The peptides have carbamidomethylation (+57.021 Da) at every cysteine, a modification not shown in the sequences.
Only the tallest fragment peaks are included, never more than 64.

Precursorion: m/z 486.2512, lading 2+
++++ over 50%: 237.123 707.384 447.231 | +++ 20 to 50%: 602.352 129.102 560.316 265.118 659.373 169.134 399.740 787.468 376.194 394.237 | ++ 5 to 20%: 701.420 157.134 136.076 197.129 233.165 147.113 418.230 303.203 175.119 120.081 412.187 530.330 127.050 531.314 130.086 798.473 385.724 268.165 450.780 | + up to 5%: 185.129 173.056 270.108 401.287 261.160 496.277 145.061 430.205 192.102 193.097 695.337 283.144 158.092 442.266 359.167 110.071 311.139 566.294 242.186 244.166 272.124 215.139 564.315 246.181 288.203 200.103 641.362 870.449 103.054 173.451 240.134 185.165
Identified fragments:
* 175.119 = y1 +R
* 376.194 = y4 +GSG
* 447.231 = y5 +A
* 560.316 = y6 +I
* 707.384 = y7 +F
* 870.449 = y8 +Y
* 265.118 = b2 +TY
* 412.187 = b3 +F
* 158.092 = y1-NH3
* 359.167 = y4-NH3
* 430.205 = y5-NH3
* 237.123 = a2
* 127.050 = internal GS-H2O
* 145.061 = internal GS
* 157.134 = internal IA-CO
* 185.129 = internal IA
* 233.165 = internal FI-CO
* 261.160 = internal FI
* 283.144 = internal YF-CO
* 311.139 = internal YF
* 120.081 = immonium F
* 136.076 = immonium Y
Best hit: TYFIAGSGR (99%)
Precursor mass error: +0.6 ppm
Explained intensity: 53%
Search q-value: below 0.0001
Organism: Sulfurospirillum multivorans
Order not fixed by the main ion series: G6-G8

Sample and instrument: Organisms in this study: Sulfurospirillum multivorans and Sulfurospirillum cavolei NBRC 109482. The sample: material: cells; extract: crude extract, short SDS gel cleanup. Enzyme used for proteolysis: trypsin. Acquisition details: instrument Orbitrap Fusion, fragmentation HCD.